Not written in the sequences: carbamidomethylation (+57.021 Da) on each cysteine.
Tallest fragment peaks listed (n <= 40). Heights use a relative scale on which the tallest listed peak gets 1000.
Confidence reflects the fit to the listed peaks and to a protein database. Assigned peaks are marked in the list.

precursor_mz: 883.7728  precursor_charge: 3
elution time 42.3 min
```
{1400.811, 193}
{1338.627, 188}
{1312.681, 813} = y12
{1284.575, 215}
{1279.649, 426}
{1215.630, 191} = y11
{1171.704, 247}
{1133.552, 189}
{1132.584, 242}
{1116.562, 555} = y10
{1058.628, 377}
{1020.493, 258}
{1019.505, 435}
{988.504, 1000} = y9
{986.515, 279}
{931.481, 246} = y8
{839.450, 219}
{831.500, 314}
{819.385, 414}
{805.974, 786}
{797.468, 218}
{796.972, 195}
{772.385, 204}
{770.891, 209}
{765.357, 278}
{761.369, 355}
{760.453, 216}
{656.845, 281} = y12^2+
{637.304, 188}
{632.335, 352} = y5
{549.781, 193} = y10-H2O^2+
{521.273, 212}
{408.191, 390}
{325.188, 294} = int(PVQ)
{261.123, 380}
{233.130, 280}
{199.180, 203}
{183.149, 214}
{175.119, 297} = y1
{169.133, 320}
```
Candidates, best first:
* SAGISSGVSGWSNFPVQGGLESLQER (prob. 0.90)
Error: +5.1 ppm; Explained intensity: 33%; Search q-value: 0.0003; Residues whose order the peaks leave open: S1-F14, G19-E21, S22-E25

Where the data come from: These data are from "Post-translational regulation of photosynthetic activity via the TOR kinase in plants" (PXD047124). Organism: Nicotiana benthamiana. Proteins were proteolysed with trypsin. Precursors were fragmented using HCD; instrument: Q Exactive.